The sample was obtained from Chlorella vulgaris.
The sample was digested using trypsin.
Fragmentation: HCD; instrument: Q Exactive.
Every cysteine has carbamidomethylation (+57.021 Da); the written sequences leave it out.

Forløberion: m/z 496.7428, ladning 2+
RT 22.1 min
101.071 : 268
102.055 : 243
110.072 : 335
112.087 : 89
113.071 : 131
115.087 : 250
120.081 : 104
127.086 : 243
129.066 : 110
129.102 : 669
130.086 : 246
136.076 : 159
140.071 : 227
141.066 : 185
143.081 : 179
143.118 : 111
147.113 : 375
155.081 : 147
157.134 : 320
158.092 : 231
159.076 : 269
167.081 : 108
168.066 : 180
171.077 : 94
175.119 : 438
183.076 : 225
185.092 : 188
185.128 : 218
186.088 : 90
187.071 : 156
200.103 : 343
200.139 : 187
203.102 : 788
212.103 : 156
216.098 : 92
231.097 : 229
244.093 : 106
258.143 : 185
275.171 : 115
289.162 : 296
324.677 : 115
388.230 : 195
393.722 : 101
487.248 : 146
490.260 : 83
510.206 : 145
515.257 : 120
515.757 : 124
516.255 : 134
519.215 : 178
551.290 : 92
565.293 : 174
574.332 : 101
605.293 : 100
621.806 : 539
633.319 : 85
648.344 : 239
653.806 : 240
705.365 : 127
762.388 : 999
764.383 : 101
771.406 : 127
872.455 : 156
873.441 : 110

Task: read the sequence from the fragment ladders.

Neutral mass 991.471 Da (precursor m/z 496.7428, 2+).

y ladder as read from the C-terminus, with water plus a proton (19.018) as the base:
y1 175.119: +156.101 = R
y 289.162: +114.043 = possibly N, or G + G
y 388.230: +99.068 = V
y 551.290: +163.060 = Y
y 648.344: +97.054 = P
y 705.365: +57.021 = G
y 762.388: +57.023 = G
Beyond the last y ion, up to the whole peptide (MH+): 230.09 = a gap (could be E + T, or M + V, in either order)

These singly charged ions give only part of the sequence: <gap 230.09>GGPYV<gap 114.043>R.

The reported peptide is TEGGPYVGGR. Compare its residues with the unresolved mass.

230.09 = TE (calculated 230.090)
114.043 = GG (calculated 114.043)
Peptide mass: 991.472 Da (calculated).

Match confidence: almost certain, 99%
Fragment matches:
mz,ion
102.055,Imm-E
112.087,Imm-R-NH3
136.076,Imm-Y
158.092,y1-NH3+
175.119,y1+
203.102,a2+
212.103,int GGP
231.097,b2+
244.093,int EGG
289.162,y3+
324.677,y6++
388.230,y4+
551.290,y5+
648.344,y6+
705.365,y7+
762.388,y8+